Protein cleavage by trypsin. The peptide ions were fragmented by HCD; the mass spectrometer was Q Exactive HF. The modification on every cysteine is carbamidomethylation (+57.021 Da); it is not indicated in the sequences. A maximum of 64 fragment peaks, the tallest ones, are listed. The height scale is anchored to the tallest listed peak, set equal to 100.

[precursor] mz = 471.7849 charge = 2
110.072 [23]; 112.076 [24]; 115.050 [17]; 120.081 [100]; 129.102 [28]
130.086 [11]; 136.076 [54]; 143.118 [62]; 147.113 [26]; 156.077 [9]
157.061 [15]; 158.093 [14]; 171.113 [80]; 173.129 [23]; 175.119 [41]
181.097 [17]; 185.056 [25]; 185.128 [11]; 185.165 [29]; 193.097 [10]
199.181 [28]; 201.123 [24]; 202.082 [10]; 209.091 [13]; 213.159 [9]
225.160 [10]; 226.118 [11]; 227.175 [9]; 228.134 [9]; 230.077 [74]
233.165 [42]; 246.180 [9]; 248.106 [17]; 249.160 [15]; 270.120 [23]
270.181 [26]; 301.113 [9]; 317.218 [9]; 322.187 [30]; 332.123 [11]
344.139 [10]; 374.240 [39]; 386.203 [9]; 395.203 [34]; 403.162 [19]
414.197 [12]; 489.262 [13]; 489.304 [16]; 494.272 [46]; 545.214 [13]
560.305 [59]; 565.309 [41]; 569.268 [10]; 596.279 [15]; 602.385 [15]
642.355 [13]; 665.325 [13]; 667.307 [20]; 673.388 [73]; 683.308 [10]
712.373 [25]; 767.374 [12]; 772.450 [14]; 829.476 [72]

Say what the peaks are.
147.113	y1
317.218	y3
374.240	y4
489.262	y5
560.305	y6
673.388	y7
772.450	y8
829.476	y9
171.113	b2
270.181	b3
129.102	y1-H2O
130.086	y1-NH3
143.118	a2
228.134	int GGI
230.077	int DGG
301.113	int ADGG

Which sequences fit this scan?
IGVIADGGIK
Confidence: 0.99

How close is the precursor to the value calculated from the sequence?
Referenced to the computed m/z of 471.7846, the error is +0.7 ppm.

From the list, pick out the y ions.
y1, y3, y4, y5, y6, y7, y8 and y9.